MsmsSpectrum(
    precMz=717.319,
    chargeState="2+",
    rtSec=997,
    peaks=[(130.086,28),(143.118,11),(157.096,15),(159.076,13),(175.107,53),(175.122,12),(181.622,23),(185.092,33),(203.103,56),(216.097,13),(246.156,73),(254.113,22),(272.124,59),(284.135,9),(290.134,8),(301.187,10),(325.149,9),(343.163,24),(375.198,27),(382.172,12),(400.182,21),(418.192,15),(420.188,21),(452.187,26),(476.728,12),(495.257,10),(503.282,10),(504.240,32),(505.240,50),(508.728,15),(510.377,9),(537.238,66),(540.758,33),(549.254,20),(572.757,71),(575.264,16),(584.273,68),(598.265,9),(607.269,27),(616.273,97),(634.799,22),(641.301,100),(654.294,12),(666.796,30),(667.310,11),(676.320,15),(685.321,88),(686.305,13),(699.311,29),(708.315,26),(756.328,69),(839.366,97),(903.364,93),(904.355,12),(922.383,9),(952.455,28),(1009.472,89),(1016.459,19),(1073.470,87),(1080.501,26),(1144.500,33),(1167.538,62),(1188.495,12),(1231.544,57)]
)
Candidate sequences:
- TTSAGIM(ox)DHEEAR, probability 99%
Mods: oxidation on M7
Formula: C56H92N18O24S
Intensity explained: 86%
Backbone bonds with an ion: 12 of 12
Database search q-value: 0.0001
Measured neutral mass: 1432.623 Da
Peptide ends: one end was not made by the enzyme
Order not fixed by the main ion series: none
Matched peaks: 641.301 is y5, 616.273 is y11(2+), 839.366 is y7-CH4SO, 903.364 is y7, 1009.472 is y9-CH4SO, 685.321 is precursor-CH4SO(2+), 1073.470 is y9, 246.156 is y2, 572.757 is y10(2+), 756.328 is y6, 584.273 is y11-CH4SO(2+), 537.238 is y9(2+), 1167.538 is y11-CH4SO, 272.124 is b3-H2O, 1231.544 is y11, 203.103 is b2, 175.107 is a2, 505.240 is y9-CH4SO(2+), 1144.500 is y10, 185.092 is b2-H2O, 540.758 is y10-CH4SO(2+), 504.240 is y4, 666.796 is y12(2+), 952.455 is y8-CH4SO, 375.198 is y3, 607.269 is y11-H2O(2+), 452.187 is y7(2+), 708.315 is precursor-H2O(2+), 1080.501 is y10-CH4SO, 343.163 is b4-H2O, 634.799 is y12-CH4SO(2+), 420.188 is y7-CH4SO(2+), 400.182 is b5-H2O, 1016.459 is y8, 508.728 is y8(2+), 418.192 is b5, 159.076 is internal SA, 216.097 is internal SAG, 1188.495 is b11, 476.728 is y8-CH4SO(2+), 175.122 is y1, 290.134 is b3

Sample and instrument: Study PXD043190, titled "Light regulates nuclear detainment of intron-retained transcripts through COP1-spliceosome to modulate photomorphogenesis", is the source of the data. The sample was taken from Arabidopsis thaliana. The sample: genotype: DCS1 overexpression (YFP tag); treatment: immunoprecipitation bait DCS1 (YFP tag). Protease for the digest: trypsin. Spectra were recorded on Orbitrap Fusion using HCD fragmentation.